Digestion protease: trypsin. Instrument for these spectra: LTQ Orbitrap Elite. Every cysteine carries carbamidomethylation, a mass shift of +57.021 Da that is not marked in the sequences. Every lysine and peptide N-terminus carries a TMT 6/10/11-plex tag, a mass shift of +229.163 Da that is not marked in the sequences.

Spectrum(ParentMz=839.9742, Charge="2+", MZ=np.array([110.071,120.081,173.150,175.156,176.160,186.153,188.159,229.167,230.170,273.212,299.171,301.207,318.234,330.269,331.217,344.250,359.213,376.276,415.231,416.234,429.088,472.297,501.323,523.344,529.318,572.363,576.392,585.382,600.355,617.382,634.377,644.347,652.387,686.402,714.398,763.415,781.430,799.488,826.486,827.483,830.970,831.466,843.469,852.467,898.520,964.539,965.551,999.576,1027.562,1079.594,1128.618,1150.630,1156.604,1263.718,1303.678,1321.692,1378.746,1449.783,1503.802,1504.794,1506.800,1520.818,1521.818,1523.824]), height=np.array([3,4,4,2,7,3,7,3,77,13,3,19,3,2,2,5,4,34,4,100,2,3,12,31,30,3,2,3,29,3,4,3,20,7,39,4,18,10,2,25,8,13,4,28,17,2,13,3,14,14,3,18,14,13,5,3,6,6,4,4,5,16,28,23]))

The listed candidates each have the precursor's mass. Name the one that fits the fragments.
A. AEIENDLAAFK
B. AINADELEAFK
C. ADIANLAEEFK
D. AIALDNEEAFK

Selected: C, ADIANLAEEFK.

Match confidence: 0.99
Peak labels: b2 416.234; tag ion 230.170; b5 714.398; y1 376.276; y2 523.344; b3 529.318; b4 600.355; y5 852.467; b6 827.483; y3 652.387; b1 301.207; y8 1150.630; y4 781.430; b7 898.520; b9 1156.604; b8 1027.562; y7 1079.594; y9 1263.718; precursor-NH3++ 831.466; a1 273.212; y6 965.551; a3 501.323; a6 799.488; precursor-H2O++ 830.970; a5 686.402; y10 1378.746; b10 1303.678; imm F 120.081; y3-H2O 634.377; y4-H2O 763.415; IAN internal 299.171; a4 572.363; a9 1128.618